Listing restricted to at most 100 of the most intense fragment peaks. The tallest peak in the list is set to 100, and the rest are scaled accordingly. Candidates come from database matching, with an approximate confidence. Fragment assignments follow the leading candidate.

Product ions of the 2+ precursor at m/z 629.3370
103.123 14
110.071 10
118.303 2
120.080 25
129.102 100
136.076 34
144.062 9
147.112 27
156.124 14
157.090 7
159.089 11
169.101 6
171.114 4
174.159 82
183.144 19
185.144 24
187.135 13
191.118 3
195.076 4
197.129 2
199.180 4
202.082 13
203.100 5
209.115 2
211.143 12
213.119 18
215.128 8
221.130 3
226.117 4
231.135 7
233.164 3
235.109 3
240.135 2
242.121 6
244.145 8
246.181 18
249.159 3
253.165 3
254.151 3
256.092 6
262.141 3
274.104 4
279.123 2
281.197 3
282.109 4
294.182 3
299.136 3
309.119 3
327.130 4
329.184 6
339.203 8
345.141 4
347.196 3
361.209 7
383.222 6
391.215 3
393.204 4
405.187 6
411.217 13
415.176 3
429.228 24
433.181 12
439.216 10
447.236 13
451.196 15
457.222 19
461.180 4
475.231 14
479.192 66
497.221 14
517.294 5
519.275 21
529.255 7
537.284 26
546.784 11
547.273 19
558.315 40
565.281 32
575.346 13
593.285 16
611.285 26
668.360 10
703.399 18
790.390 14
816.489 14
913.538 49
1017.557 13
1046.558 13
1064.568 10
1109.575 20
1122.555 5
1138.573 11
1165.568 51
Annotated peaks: 129.102 (y1-H2O); 913.538 (y8); 558.315 (y5-NH3); 147.112 (y1); 703.399 (y6); 246.181 (y2); 816.489 (y7); 575.346 (y5); 361.209 (y3); 203.100 (a2); 345.141 (b3); 327.130 (b3-H2O)
Proposed peptide: (ac)-TSNPLQTIDVK (prob. 99%)
PTMs: acetylation on the N-terminus
Elemental formula: C54H92N14O20
Monoisotopic mass: 1256.6612 Da
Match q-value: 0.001
Precursor neutral mass: 1256.659 Da

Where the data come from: Enzyme: trypsin.